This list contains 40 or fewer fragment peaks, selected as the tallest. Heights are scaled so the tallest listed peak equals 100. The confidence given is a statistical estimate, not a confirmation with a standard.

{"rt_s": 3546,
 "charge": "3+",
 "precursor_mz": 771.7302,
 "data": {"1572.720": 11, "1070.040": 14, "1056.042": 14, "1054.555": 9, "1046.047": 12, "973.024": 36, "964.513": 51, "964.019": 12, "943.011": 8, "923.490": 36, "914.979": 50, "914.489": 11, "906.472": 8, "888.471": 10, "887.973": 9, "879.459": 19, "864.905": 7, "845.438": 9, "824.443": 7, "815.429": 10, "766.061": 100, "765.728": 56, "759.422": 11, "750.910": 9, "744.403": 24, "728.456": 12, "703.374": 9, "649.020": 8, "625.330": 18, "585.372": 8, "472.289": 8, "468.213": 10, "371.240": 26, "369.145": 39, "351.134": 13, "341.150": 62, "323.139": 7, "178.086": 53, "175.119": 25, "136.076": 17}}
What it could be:
  [Acetyl]-YYVAQENFPFRDRIPSLR (prob. 0.80)
  anything else (prob. 0.20)
Observed mass: 2312.169 Da
Peak identities: [(175.12, "y(1)"), (472.29, "y(4)"), (585.37, "y(5)"), (371.24, "y(6) 2+"), (759.42, "y(12) 2+"), (887.97, "y(14) 2+"), (923.49, "y(15) 2+"), (973.02, "y(16) 2+"), (649.02, "y(16) 3+"), (1054.56, "y(17) 2+"), (703.37, "y(17) 3+"), (369.15, "b(2)"), (468.21, "b(3)"), (1572.72, "b(12)"), (864.91, "b(13) 2+"), (1070.04, "b(17) 2+"), (750.91, "y(12)-NH3 2+"), (815.43, "y(13)-NH3 2+"), (879.46, "y(14)-NH3 2+"), (914.49, "y(15)-H2O 2+"), (914.98, "y(15)-NH3 2+"), (964.02, "y(16)-H2O 2+"), (964.51, "y(16)-NH3 2+"), (1046.05, "y(17)-NH3 2+"), (351.13, "b(2)-H2O"), (178.09, "a(1)"), (341.15, "a(2)"), (765.73, "prec-H2O 3+"), (766.06, "prec-NH3 3+"), (136.08, "immonium Y"), (888.47, "y(14) 2+ isotope")]

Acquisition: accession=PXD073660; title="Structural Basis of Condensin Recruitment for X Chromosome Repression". Species sampled: Caenorhabditis elegans. Experimental condition: treatment: BS3 cross-linking; dose: 0.5 mM BS3; extract: in-gel trypsin digest of cross-linked bands. Protein digestion was performed with trypsin. The peptides were measured on Orbitrap Ascend.